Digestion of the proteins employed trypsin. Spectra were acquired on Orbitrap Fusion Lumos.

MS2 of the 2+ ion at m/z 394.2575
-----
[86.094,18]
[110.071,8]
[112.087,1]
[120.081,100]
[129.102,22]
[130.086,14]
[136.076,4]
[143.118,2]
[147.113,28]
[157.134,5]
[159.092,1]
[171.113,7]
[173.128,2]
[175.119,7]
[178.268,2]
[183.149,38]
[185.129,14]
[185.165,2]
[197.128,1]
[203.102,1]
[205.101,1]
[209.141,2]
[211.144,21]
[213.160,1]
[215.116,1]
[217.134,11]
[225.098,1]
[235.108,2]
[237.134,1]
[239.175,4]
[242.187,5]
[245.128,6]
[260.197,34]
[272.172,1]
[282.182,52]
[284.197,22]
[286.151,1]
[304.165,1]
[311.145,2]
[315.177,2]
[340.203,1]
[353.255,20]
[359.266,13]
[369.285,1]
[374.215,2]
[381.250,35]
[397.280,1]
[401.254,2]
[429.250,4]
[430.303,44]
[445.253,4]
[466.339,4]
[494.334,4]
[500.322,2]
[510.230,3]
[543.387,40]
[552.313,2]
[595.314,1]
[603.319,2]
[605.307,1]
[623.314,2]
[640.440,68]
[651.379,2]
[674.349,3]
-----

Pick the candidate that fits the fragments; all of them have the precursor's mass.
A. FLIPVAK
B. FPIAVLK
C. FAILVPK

The answer is B.

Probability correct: 0.99
Ions assigned:
120.081 → Imm-F
129.102 → y1-H2O
130.086 → y1-NH3
143.118 → AV-CO internal
147.113 → y1
157.134 → IA-CO internal
171.113 → AV internal
183.149 → PI-CO internal
185.129 → IA internal
185.165 → VL-CO internal
211.144 → PI internal
213.160 → VL internal
217.134 → a2
242.187 → y2-H2O
245.128 → b2
260.197 → y2
282.182 → PIA internal
284.197 → IAV internal
340.203 → b3-H2O
359.266 → y3
381.250 → PIAV internal
397.280 → IAVL internal
401.254 → a4
429.250 → b4
430.303 → y4
494.334 → PIAVL internal
543.387 → y5
640.440 → y6